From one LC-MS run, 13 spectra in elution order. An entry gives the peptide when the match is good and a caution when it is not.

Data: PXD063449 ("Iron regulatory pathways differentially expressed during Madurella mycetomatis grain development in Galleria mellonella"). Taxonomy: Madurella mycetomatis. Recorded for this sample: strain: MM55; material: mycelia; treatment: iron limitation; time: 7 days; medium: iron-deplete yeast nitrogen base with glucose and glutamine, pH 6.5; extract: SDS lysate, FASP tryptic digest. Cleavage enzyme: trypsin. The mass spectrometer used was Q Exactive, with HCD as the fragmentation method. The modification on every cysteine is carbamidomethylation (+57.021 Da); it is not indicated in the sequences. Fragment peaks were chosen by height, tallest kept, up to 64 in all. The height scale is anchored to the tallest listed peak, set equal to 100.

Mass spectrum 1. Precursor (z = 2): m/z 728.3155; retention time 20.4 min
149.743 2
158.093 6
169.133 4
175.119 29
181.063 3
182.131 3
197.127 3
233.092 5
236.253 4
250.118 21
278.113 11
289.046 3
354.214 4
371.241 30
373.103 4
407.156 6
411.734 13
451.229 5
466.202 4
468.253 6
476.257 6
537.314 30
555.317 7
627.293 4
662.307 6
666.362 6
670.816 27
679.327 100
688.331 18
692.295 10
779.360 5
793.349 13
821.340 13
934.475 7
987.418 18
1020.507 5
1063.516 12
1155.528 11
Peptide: no peptide assigned

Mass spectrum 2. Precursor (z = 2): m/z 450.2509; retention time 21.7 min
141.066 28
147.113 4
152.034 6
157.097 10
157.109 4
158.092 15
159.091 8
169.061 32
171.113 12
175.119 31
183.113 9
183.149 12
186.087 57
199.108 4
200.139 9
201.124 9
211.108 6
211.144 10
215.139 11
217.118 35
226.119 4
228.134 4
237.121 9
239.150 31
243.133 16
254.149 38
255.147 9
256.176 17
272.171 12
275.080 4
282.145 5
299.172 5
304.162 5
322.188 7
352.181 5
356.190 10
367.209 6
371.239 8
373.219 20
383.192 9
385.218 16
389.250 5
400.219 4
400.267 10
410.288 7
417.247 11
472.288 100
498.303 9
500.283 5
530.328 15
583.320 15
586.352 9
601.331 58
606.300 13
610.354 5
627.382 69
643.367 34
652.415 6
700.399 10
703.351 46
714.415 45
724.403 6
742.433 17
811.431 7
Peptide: AGAVSPEIR
Confidence: very low
Competing matches: AGASVPEIR, very low
Interpreted peaks for the leading candidate: y1 at 175.119; y3 at 417.247; y5 at 601.331; y6 at 700.399; b4 at 299.172; y1-18 at 157.109; y1-17 at 158.092; y3-17 at 400.219; y5-18 at 583.320; y8-17 at 811.431

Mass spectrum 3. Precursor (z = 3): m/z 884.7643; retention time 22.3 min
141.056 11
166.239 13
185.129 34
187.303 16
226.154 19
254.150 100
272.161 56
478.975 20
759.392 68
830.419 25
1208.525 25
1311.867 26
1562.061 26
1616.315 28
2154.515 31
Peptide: LASVPSGGGGGAAAAGGAAAGGGAEAPKEEEK
Confidence: low
Interpreted peaks: y6 at 759.392; y7 at 830.419; b2 at 185.129; b3 at 272.161; b3-18 at 254.150; internal PK at 226.154

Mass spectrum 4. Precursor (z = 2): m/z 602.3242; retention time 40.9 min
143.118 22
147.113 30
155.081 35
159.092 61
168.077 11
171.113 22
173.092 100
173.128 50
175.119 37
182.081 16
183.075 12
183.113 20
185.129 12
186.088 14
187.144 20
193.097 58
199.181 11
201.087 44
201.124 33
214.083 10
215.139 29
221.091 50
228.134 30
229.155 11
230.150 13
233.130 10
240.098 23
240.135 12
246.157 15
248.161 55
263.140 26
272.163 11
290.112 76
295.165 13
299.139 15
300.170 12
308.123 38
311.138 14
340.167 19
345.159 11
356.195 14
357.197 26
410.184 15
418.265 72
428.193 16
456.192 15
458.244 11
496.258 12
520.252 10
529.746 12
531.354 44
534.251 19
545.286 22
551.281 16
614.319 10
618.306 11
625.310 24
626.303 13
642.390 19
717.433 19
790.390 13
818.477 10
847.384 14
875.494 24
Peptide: AEQGTWLGITK
Confidence: very high
Matched intensity: 33%; Protein: Transport and Golgi organization protein 2 (MMYC01_204790, A0A175W2Y9)
Interpreted peaks: y1 at 147.113; y2 at 248.161; y4 at 418.265; y5 at 531.354; y6 at 717.433; y7 at 818.477; y8 at 875.494; b2 at 201.087; y2-18 at 230.150; b2-18 at 183.075; b3-18 at 311.138; a2 at 173.092; internal GIT at 272.163; internal GTWL at 458.244; immonium W at 159.092

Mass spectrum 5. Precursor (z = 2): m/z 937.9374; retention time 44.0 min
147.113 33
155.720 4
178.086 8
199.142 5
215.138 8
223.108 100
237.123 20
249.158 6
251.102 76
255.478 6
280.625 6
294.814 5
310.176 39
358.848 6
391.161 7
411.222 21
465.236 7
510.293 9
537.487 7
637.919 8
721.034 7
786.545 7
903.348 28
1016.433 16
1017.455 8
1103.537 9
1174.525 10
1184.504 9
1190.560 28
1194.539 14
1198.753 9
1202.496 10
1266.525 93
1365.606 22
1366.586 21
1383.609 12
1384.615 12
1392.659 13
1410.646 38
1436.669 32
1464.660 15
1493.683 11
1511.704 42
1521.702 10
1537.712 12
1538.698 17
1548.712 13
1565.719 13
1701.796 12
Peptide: unidentified

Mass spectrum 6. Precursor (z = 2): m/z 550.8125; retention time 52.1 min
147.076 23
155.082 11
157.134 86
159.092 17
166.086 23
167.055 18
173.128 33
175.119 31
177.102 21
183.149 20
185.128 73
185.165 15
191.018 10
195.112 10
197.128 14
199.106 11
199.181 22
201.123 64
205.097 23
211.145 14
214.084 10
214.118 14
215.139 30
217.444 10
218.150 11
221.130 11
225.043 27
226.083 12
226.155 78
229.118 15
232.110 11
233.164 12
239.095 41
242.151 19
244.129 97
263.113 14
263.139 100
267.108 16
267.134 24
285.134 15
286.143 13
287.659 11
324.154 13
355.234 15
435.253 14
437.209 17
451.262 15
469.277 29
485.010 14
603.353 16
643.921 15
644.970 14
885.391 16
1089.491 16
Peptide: unidentified

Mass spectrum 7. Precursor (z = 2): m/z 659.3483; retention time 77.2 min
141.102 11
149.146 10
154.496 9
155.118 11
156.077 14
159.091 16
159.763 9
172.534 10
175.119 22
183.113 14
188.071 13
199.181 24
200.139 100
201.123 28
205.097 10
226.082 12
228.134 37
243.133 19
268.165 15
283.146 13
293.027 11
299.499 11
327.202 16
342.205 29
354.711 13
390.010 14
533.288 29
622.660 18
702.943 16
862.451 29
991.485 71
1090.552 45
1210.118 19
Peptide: QVVSNQYGLPGR
Confidence: very low
Interpreted peaks: y1 at 175.119; y9 at 991.485; y10 at 1090.552; b2 at 228.134; b3 at 327.202; a2 at 200.139; internal GLP at 268.165

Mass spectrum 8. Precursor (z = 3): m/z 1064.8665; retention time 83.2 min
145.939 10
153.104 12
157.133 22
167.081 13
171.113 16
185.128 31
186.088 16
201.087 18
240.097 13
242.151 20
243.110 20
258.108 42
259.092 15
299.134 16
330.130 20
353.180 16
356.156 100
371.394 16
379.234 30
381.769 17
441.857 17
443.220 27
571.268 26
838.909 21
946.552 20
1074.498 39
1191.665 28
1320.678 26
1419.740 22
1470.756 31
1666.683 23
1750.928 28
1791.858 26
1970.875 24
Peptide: LAEEQISGNSSSSIIQEVENMKETISQLK
Confidence: low
Interpreted peaks: y8 at 946.552; y11 at 1320.678; y12 at 1419.740; b2 at 185.128; b4 at 443.220; b5 at 571.268; a2 at 157.133; internal AEE at 330.130

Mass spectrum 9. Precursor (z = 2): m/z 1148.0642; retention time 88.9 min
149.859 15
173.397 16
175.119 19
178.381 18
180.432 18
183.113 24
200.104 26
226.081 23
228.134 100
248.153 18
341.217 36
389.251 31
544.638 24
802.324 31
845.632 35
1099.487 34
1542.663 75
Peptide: LNLLLDAGAEWNCYASDITR
Confidence: high
Matched intensity: 59%; Protein: Xaa-Pro aminopeptidase (MMYC01_207440, A0A175VWL8)
Interpreted peaks: y1 at 175.119; y3 at 389.251; y9 at 1099.487; y13 at 1542.663; b2 at 228.134; b3 at 341.217; internal AGA at 200.104

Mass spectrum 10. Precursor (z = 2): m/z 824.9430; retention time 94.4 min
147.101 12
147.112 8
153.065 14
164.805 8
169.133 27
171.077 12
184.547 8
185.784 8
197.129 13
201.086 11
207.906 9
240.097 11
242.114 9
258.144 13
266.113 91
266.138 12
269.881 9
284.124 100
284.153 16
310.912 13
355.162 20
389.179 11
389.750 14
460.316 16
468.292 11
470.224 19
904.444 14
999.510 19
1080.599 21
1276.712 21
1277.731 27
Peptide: (+42.01)-ASTAPVSADSFLSIIK
Confidence: high
Matched intensity: 38%; Protein: Nitroreductase HBN1 (MMYC01_206905, A0A175W2A0)
Interpreted peaks: y1 at 147.112; y4 at 460.316; y10 at 1080.599; y12 at 1276.712; b2 at 201.086; b5 at 470.224; b3-18 at 284.124; b4-18 at 355.162; internal VSA at 258.144

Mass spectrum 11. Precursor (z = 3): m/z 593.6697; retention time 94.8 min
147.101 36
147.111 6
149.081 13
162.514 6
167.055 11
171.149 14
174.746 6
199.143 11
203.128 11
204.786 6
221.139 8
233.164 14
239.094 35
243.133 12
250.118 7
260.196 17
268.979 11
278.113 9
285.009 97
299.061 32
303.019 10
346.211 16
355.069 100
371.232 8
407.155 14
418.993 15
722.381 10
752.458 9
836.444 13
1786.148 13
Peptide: VVFLLEELGLNYEIK
Confidence: high
Matched intensity: 15%; Protein: glutathione transferase (MMYC01_203051, A0A175W609)
Interpreted peaks: y1 at 147.111; y2 at 260.196; y7 at 836.444; b2 at 199.143; b3 at 346.211; y3-18 at 371.232; a2 at 171.149

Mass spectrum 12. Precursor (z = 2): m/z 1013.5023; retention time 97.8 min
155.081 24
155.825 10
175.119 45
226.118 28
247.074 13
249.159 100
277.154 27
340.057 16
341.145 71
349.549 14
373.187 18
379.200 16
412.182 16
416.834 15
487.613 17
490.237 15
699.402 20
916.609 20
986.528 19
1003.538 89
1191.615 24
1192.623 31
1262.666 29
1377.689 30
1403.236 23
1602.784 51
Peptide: YIFPGADASTPLGWFIDR
Confidence: high
Matched intensity: 74%; Protein: sphingolipid C(9)-methyltransferase (MMYC01_203310, A0A175W8H5)
Interpreted peaks: y1 at 175.119; y8 at 1003.538; y10 at 1191.615; y11 at 1262.666; y12 at 1377.689; y15 at 1602.784; b2 at 277.154; a2 at 249.159; internal PG at 155.081; internal PGA at 226.118; internal PGAD at 341.145; internal FPGA at 373.187; internal PGADA at 412.182; y10 13C at 1192.623

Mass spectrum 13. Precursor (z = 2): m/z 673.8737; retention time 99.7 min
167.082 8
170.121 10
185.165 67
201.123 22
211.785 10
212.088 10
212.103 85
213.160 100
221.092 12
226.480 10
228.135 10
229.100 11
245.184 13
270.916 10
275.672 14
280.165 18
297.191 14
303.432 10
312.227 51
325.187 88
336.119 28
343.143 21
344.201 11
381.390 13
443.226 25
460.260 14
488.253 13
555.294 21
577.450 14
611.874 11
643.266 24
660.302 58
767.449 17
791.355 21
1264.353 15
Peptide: none found